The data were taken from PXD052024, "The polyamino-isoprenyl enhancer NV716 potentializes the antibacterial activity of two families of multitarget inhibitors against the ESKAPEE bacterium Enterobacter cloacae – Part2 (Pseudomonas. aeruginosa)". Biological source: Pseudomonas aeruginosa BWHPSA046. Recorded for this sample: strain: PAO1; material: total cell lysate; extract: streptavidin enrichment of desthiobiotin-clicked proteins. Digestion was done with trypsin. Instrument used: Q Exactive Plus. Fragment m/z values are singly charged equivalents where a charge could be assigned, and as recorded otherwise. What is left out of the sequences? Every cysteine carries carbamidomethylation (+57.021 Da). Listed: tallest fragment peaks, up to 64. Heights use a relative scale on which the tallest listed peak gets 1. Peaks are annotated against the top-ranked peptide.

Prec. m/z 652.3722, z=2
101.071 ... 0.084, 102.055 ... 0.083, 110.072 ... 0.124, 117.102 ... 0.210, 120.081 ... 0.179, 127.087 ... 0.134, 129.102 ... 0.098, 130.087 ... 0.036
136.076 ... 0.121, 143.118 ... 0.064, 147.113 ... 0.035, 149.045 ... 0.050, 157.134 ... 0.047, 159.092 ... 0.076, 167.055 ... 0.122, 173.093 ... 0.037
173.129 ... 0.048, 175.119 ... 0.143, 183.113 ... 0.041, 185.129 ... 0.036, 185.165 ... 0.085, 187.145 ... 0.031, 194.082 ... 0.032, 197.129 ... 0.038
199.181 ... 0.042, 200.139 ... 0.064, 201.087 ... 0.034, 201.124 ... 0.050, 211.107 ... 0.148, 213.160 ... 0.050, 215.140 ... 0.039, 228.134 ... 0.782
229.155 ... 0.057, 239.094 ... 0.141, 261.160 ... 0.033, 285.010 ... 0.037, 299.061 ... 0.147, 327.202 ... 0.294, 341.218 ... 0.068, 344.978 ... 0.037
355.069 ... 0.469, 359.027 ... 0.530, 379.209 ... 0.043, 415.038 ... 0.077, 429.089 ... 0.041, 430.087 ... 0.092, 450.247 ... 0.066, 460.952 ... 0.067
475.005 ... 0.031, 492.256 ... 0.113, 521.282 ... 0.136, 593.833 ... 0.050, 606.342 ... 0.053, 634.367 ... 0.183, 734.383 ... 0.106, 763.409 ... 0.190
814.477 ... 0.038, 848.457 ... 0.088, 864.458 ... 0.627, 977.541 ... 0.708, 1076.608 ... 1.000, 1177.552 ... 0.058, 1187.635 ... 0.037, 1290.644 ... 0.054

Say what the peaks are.
175.119 [y1 +R] | 379.209 [y3 +GF] | 450.247 [y4 +A] | 521.282 [y5 +A] | 634.367 [y6 +L] | 763.409 [y7 +E] | 864.458 [y8 +T] | 977.541 [y9 +L] | 1076.608 [y10 +V] | 228.134 [b2 +VQ] | 327.202 [b3 +V] | 1187.635 [y11-NH3] | 593.833 [y11-H2O 2+] | 211.107 [b2-NH3] | 200.139 [a2] | 157.134 [int. LA-CO] | 185.129 [int. LA] | 185.165 [int. VL-CO] | 187.145 [int. LT-CO] | 197.129 [int. LT-H2O] | 213.160 [int. VL] | 215.140 [int. LT] | 341.218 [int. QVL] | 101.071 [immonium Q] | 102.055 [immonium E] | 120.081 [immonium F]

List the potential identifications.
VQVLTELAAGFR
ID confidence: 99%

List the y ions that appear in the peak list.
y1, y3, y4, y5, y6, y7, y8, y9 and y10.